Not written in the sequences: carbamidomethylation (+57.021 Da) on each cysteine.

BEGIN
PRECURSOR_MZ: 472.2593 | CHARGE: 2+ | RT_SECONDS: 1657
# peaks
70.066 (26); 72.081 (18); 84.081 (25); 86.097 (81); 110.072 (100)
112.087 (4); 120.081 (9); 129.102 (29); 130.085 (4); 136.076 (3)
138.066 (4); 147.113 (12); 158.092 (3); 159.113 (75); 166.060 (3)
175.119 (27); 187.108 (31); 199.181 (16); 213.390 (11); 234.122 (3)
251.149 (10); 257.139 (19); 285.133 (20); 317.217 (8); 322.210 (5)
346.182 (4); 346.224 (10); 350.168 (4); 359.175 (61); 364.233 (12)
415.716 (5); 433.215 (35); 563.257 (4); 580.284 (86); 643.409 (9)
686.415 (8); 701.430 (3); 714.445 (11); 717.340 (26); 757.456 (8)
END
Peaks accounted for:
* 86.097 = immonium L/I
* 110.072 = immonium H
* 112.087 = immonium R-17
* 120.081 = immonium F
* 158.092 = y1-17
* 175.119 = y1
* 199.181 = a2
* 251.149 = internal LH
* 257.139 = internal HF-28
* 285.133 = internal HF
* 346.182 = y3
* 346.224 = b3-18
* 350.168 = y6-18^2
* 359.175 = y6^2
* 364.233 = b3
* 415.716 = y7^2
* 433.215 = y4
* 563.257 = y5-17
* 580.284 = y5
* 717.340 = y6
Best hit: LLHFSGNR
Estimated probability: 99%
Theoretical neutral mass: 942.5035 Da | Error: +0.5 ppm | Intensity explained: 64% | Bond coverage: 6 of 7 | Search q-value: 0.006

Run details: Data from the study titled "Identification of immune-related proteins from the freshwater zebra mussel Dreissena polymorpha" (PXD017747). Organism of origin: Dreissena polymorpha. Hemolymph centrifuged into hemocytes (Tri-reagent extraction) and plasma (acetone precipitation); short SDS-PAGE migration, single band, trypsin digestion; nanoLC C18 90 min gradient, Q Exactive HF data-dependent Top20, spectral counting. The protease used was trypsin. Tandem mass spectra were obtained on Q Exactive HF.